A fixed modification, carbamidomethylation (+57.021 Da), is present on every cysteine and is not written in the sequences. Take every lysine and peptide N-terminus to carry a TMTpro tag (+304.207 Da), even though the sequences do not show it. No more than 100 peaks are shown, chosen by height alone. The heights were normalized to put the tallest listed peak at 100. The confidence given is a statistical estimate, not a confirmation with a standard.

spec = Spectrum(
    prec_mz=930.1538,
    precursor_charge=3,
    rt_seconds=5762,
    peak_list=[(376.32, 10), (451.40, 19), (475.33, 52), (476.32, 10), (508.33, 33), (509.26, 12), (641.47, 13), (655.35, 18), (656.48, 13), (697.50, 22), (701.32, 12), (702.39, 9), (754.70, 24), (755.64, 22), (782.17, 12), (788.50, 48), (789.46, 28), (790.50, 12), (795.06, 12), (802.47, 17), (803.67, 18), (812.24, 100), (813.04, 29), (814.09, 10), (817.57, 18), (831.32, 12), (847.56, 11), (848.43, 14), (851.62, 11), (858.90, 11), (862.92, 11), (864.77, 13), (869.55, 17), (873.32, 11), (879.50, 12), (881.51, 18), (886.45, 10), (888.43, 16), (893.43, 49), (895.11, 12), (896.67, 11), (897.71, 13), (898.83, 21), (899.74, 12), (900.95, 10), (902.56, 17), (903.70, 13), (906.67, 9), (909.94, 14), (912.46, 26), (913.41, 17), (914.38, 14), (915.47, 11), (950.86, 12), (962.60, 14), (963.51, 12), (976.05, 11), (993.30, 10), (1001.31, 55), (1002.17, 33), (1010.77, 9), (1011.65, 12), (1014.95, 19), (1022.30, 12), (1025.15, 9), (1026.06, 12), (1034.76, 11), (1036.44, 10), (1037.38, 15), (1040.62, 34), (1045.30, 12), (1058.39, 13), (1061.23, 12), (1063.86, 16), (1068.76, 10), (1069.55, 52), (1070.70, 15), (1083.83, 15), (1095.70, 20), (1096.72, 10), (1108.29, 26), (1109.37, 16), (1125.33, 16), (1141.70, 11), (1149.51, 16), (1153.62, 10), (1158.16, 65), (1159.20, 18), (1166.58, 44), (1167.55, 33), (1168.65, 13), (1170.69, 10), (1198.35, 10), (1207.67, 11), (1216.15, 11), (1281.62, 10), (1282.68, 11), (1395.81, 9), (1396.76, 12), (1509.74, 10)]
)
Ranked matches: {"AVPESPPLWNNIGM(ox)CFFGK": 0.99}
Modified residues: oxidation on M14
Chemical formula: C116[13C]14H196N26[15N]4O33S2
Precursor mass error: +0.8 ppm
Bond coverage: 13 of 18
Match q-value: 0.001
Source protein: BBSome complex member BBS4 (BBS4, Q96RK4)
Residues: 265-283
Organism: Homo sapiens
Precursor neutral mass: 2787.440 Da
Cleavage: one end was not made by the enzyme
Annotation: y1 451.40, y2 508.33, y3 655.35, y4 802.47, y5 962.60, y7 1166.58, y9++ 697.50, y11++ 847.56, y14++ 1001.31, b1 376.32, b2 475.33, b5 788.50, b8 1095.70, b9++ 641.47, b10 1395.81, b11 1509.74, b12++ 812.24, y7-NH3 1149.51, b2 isotope 476.32, y2 isotope 509.26, b5 isotope 789.46, b8 isotope 1096.72, y7 isotope 1167.55

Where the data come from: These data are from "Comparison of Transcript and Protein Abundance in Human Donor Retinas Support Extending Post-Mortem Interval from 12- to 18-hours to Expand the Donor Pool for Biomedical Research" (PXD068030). Sample origin: Homo sapiens. Sample conditions: material: retina (macular punch inferior to fovea); mixed in multiplex: post-mortem interval 12 h and 18 h, 7 donors; fraction: high pH fraction 34% acetonitrile. Proteins were cut into peptides with trypsin. Acquisition: CID on Orbitrap Eclipse. Fragment masses are of low resolution, good to about 0.5 m/z.